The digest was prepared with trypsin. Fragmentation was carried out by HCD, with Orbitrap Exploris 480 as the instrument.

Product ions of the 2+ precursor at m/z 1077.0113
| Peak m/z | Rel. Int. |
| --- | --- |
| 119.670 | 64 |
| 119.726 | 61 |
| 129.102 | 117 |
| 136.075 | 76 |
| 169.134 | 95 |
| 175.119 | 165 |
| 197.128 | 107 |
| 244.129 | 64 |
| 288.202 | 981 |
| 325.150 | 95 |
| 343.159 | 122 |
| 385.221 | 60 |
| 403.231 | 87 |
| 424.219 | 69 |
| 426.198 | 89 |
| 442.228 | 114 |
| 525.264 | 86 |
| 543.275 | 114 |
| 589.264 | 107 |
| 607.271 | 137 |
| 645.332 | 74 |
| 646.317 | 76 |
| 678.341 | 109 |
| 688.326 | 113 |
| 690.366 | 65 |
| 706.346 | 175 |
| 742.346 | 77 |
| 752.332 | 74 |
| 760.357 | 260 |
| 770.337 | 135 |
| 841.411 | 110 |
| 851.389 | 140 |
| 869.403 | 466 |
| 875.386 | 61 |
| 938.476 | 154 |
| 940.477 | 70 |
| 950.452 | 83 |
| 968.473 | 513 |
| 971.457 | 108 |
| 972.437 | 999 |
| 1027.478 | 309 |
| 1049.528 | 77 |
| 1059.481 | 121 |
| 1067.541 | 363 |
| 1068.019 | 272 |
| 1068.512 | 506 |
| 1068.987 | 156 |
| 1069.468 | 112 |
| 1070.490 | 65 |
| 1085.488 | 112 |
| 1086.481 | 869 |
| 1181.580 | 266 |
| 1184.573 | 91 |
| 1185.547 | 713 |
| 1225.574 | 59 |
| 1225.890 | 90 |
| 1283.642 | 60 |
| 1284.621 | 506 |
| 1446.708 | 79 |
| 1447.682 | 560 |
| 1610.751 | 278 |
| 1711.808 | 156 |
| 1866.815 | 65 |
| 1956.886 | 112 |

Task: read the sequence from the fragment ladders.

The 2+ precursor ion, m/z 1077.0113, has neutral mass 2152.008 Da.

Beginning at water plus a proton (19.018), read the y ions from the C-terminus:
y1 175.119: +156.101 = R
y2 288.202: +113.083 = L/I
y3 403.231: +115.029 = perhaps D
y5 646.317: +243.086 = maybe D + Q, or E + N, or G + W; order not shown
y6 760.357: +114.040 = N
y7 875.386: +115.029 = D
y8 972.437: +97.051 = P
y9 1086.481: +114.044 = N
y10 1185.547: +99.066 = V
y11 1284.621: +99.074 = V
y12 1447.682: +163.061 = Y
y13 1610.751: +163.069 = Y
y14 1711.808: +101.057 = T
Subtracting the last y ion from MH+: 441.21 = unidentified residues

b-ion series, N-terminus onward, starting at 1.007 (a proton):
b2 197.128: +196.121 = maybe P + V; order not shown
b(n) 442.228: +245.100 = maybe M + N; order not shown
b(n) 543.275: +101.047 = T
b(n) 706.346: +163.071 = Y
b(n) 869.403: +163.057 = Y
b(n) 968.473: +99.070 = V
b(n) 1067.541: +99.068 = V
b(n) 1181.580: +114.039 = N

So far the sequence reads <gap 196.121><gap 245.100>TYYVVNPDN<gap 243.086><gap 115.029>LR, with masses in place of the unread parts. L = Leu or Ile.

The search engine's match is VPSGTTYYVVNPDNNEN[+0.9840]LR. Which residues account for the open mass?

- VP: calculated 196.121, observed 196.121
- SGT: calculated 245.101, observed 245.100
- NE: calculated 243.086, observed 243.086
- N[+0.9840]: calculated 115.027, observed 115.029
The whole peptide comes to 2152.007 Da, against 2152.008 measured.

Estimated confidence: 95%
Peaks accounted for: 175.12 [y(1)+], 288.20 [y(2)+], 403.23 [y(3)+], 646.32 [y(5)+], 760.36 [y(6)+], 875.39 [y(7)+], 972.44 [y(8)+], 1086.48 [y(9)+], 1185.55 [y(10)+], 1284.62 [y(11)+], 1447.68 [y(12)+], 1610.75 [y(13)+], 1711.81 [y(14)+], 1956.89 [y(17)+], 1027.48 [y(18)++], 197.13 [b(2)+], 442.23 [b(5)+], 543.28 [b(6)+], 706.35 [b(7)+], 869.40 [b(8)+], 968.47 [b(9)+], 1067.54 [b(10)+], 1181.58 [b(11)+], 385.22 [y(3)-H2O+], 742.35 [y(6)-H2O+], 1069.47 [y(9)-NH3+], 424.22 [b(5)-H2O+], 525.26 [b(6)-H2O+], 688.33 [b(7)-H2O+], 851.39 [b(8)-H2O+], 950.45 [b(9)-H2O+], 1049.53 [b(10)-H2O+], 169.13 [a(2)+], 678.34 [a(7)+], 841.41 [a(8)+], 940.48 [a(9)+], 1068.02 [parent-H2O++], 343.16 [int(PSGT)], 426.20 [int(VNPD)], 607.27 [int(PSGTTY)], 136.08 [imm Y], 1068.51 [parent-H2O++ M+1]